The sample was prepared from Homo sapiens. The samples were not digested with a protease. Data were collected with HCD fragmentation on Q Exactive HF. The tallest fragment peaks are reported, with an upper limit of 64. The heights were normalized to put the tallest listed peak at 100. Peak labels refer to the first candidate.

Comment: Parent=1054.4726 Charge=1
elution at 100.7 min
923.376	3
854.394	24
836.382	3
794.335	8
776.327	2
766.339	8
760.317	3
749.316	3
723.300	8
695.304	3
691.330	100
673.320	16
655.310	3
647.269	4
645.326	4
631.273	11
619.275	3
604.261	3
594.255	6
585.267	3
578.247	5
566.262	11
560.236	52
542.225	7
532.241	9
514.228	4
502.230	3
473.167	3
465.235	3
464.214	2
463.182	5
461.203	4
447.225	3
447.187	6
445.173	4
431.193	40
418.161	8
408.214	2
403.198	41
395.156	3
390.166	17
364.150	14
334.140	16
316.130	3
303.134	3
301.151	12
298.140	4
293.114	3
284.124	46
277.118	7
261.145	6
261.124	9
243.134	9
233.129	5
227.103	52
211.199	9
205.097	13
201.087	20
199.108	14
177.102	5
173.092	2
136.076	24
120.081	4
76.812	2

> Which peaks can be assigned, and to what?
y2 +EI 261.145
y3 +F 408.214
y4 +G 465.235
y6 +PE 691.330
y7 +Y 854.394
b2 +AE 201.087
b3 +Y 364.150
b4 +P 461.203
b6 +EG 647.269
b7 +F 794.335
b8 +E 923.376
y2-18 243.134
y4-18 447.225
y6-18 673.320
y7-18 836.382
b7-18 776.327
a2 173.092
a6 619.275
a7 766.339
int PEG 284.124
int EGF-18 316.130
int EGF 334.140
int EYP 390.166
int PEGF 431.193
int YPEG 447.187
int EGFE 463.182
int PEGFE 560.236
immonium F 120.081
immonium Y 136.076

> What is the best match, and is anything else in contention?
AEYPEGFEI
Estimated confidence: confident

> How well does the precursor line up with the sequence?
The computed m/z is 1054.4728; the error is therefore -0.2 ppm.